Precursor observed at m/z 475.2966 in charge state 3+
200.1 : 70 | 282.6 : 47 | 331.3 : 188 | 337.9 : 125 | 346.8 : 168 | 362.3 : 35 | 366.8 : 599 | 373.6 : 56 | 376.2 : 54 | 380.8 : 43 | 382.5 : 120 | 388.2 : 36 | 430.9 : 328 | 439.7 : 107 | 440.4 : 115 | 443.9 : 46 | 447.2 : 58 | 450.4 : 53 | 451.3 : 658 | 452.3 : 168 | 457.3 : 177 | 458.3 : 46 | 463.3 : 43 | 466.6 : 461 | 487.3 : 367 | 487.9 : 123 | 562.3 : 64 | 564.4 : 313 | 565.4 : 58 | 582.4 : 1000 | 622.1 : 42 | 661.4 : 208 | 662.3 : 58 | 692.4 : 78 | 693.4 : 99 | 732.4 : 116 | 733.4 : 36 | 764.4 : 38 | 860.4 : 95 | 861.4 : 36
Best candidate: (tmtpro)-EQVAQLK(tmtpro) (prob. 99%)
Mods: a TMTpro tag on the N-terminus and a TMTpro tag on K7; Error: -0.8 ppm; Intensity explained: 56%
Assignments: 451.3 [y1] | 366.8 [b4++] | 487.3 [b6++] | 430.9 [b5++] | 564.4 [y2] | 661.4 [b3] | 331.3 [b3++] | 452.3 [y1 13C] | 346.8 [y3++] | 382.5 [y4++] | 732.4 [b4] | 860.4 [b5] | 692.4 [y3] | 562.3 [b2] | 662.3 [b3 13C] | 565.4 [y2 13C] | 733.4 [b4 13C] | 861.4 [b5 13C]

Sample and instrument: The sample comes from Homo sapiens. Sample conditions: strain: HEK293; material: streptavidin pulldown of cell lysate; extract: biotinylated proteins (BASU proximity labelling, streptavidin enrichment); mixed conditions: ZIKV sfRNA-BoxB or control RNA motif, Zika virus or mock infection. Enzyme: trypsin. Recorded with CID fragmentation (instrument: Q Exactive HF). The fragment scans are low resolution (about ±0.5 m/z).